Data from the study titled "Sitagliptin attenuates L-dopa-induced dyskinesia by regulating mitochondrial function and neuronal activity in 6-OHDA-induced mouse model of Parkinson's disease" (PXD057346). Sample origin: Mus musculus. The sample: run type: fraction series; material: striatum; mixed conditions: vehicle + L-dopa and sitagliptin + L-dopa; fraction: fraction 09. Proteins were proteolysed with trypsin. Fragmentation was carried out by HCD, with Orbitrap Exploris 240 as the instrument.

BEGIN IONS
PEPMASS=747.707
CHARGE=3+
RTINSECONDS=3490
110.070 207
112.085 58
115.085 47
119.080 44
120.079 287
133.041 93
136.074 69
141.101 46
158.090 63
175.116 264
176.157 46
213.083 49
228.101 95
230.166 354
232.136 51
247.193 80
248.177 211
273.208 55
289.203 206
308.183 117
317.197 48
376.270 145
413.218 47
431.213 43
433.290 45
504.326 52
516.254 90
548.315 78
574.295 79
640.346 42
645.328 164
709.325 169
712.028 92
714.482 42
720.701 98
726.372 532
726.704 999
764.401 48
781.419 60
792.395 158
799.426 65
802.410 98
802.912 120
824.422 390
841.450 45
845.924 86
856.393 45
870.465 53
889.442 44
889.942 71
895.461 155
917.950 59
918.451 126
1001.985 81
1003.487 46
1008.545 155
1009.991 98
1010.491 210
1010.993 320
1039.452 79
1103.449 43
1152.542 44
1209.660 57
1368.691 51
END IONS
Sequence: [TMT6plex]-SM[Oxidation]SSAFC[Carbamidomethyl]SLLAPERQVGR
Certainty: very strong
Modifications: a TMT 6/10/11-plex tag on the N-terminus, oxidation on M2 and carbamidomethylation on C7
Calculated mass: 2240.1245 Da
Intensity explained: 63%
Source protein: Ras and Rab interactor 1 (Rin1, Q921Q7)
Species: Mus musculus
Ions assigned: 726.704 -> precursor-CH4SO³⁺ isotope | 726.372 -> precursor-CH4SO³⁺ | 824.422 -> y7-NH3 | 230.166 -> tag ion | 120.079 -> F immonium | 175.116 -> y1 | 289.203 -> a1 | 709.325 -> b5 | 645.328 -> b5-CH4SO | 792.395 -> b6-CH4SO | 895.461 -> y8-NH3 | 1008.545 -> y9-NH3 | 802.912 -> y14²⁺ isotope | 308.183 -> y5²⁺ | 802.410 -> y14²⁺ | 133.041 -> C(cam) immonium | 845.924 -> y15²⁺ | 1039.452 -> b8-CH4SO | 574.295 -> b4-CH4SO | 889.942 -> y16²⁺ isotope | 158.090 -> y1-NH3 | 112.085 -> R-NH3 immonium | 232.136 -> y2 | 1368.691 -> y12-NH3 | 317.197 -> b1 | 841.450 -> y7 | 856.393 -> b6 | 1152.542 -> b9-CH4SO | 889.442 -> y16²⁺ | 1103.449 -> b8